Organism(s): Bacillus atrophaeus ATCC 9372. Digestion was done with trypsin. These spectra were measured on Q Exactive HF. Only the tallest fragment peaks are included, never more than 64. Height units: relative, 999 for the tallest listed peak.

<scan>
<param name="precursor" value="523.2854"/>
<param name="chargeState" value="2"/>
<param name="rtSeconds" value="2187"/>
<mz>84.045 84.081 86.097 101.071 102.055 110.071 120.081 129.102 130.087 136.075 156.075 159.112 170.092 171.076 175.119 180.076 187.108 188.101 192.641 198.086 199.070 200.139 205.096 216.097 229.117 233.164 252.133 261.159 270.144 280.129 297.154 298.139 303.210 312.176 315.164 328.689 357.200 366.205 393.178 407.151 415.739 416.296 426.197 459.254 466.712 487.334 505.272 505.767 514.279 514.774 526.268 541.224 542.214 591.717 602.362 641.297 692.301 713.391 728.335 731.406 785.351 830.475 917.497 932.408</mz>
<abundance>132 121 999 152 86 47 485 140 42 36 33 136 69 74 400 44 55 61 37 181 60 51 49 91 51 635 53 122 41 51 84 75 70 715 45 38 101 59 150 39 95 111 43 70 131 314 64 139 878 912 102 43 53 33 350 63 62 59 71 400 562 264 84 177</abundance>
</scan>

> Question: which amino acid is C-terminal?
The residue is arginine (R).

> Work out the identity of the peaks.
84.05 Imm-E-H2O, 84.08 Imm-K-NH3, 86.10 Imm-L/I, 101.07 a1, 102.06 Imm-E, 159.11 internal-SV-CO, 175.12 y1, 187.11 internal-SV, 188.10 a2, 198.09 b2-H2O, 199.07 b2-NH3, 216.10 b2, 229.12 internal-VE, 297.15 b3-H2O, 298.14 b3-NH3, 303.21 y2, 315.16 b3, 357.20 y6-H2O 2+, 366.21 y6 2+, 415.74 y7 2+, 416.30 y3, 426.20 b4-H2O, 459.25 y8 2+, 487.33 y4, 514.28 precursor-H2O 2+, 514.77 precursor-NH3 2+, 541.22 b5-H2O, 542.21 b5-NH3, 602.36 y5, 713.39 y6-H2O, 731.41 y6, 830.48 y7, 917.50 y8

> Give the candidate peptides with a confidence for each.
QSVEDALKR
Confidence: 99%
Another precursor seems to contribute: IFGSDVDHR (2+, m/z 523.26): 261.16 b2, 312.18 y2, 526.27 y4, 641.30 y5, 728.34 y6, 785.35 y7